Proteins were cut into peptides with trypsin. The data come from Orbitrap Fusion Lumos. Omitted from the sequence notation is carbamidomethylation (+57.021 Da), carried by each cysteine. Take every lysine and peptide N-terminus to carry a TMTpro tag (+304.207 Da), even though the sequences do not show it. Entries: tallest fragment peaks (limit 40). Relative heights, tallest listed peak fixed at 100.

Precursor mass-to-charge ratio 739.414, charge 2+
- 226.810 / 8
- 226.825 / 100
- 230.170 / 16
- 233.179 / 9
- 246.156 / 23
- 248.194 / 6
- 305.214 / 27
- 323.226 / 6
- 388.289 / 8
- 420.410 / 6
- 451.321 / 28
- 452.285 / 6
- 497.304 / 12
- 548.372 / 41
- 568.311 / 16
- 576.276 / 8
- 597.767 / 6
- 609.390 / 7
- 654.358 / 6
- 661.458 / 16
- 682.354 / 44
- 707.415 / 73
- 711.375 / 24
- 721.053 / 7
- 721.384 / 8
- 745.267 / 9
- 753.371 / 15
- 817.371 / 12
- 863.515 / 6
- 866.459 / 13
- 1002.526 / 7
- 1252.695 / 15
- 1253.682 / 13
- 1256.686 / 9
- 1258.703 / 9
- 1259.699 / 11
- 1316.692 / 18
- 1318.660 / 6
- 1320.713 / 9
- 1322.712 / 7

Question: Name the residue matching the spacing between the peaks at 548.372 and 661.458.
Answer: The gap comes to 113.086. The residue that fits is leucine or isoleucine (L/I), residue mass 113.084.

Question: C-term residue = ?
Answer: Lysine (K)

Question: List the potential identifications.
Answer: {"M[Oxidation]YSDLPK": "98%"}

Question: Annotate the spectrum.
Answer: 707.415 is precursor-CH4SO++ | 548.372 is y(2) | 451.321 is y(1) | 305.214 is tag ion | 661.458 is y(3) | 753.371 is b(4)-CH4SO | 866.459 is b(5)-CH4SO | 817.371 is b(4) | 863.515 is y(5)

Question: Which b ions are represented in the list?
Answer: b4.

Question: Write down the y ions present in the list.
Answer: y1, y2, y3 and y5.

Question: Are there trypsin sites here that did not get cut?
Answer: Zero.

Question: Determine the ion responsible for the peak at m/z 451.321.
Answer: Assignment for m/z 451.321: y(1), i.e. the last residue (K), charge 1+.